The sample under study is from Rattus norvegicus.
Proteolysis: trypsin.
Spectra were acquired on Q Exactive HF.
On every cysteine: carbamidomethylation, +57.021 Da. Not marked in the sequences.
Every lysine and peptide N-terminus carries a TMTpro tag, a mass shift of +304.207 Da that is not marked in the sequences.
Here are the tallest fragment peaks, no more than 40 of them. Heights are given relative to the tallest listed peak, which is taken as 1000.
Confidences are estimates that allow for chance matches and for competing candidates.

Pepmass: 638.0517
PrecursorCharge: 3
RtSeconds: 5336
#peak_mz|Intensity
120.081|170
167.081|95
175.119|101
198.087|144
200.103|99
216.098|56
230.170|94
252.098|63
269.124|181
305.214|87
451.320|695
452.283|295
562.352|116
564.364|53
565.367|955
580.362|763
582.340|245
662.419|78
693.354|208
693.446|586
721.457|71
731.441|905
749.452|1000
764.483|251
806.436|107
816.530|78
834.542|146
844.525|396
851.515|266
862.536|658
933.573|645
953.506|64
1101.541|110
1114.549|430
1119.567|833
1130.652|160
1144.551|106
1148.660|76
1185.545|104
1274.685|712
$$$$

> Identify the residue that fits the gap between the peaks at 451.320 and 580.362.
The gap comes to 129.042. The residue that fits is glutamate (E), residue mass 129.043.

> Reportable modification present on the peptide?
No modification to report.

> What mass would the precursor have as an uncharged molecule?
Applying (m/z − 1.00728) × 3 yields 1911.133 Da.

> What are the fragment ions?
451.320: y1, 580.362: y2, 693.446: y3, 764.483: y4, 851.515: y5, 452.283: b1, 565.367: b2, 662.419: b3, 749.452: b4, 862.536: b5, 933.573: b6, 1148.660: b8, 562.352: y2-18, 731.441: b4-18, 844.525: b5-18, 1130.652: b8-18, 721.457: a4, 834.542: a5, 198.087: internal QS-18, 200.103: internal AQ, 216.098: internal QS, 120.081: F immonium, 305.214: intact tag

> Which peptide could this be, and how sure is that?
1) FLPSLAQSALEK, near certain, 99%

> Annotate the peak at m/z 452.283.
The signal at m/z 452.283 corresponds to b1, namely the first residue (F), charge 1+.

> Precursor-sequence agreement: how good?
We calculate m/z 638.0515, so the error is +0.3 ppm.

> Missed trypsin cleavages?
There are none.

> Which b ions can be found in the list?
b1, b2, b3, b4, b5, b6 and b8.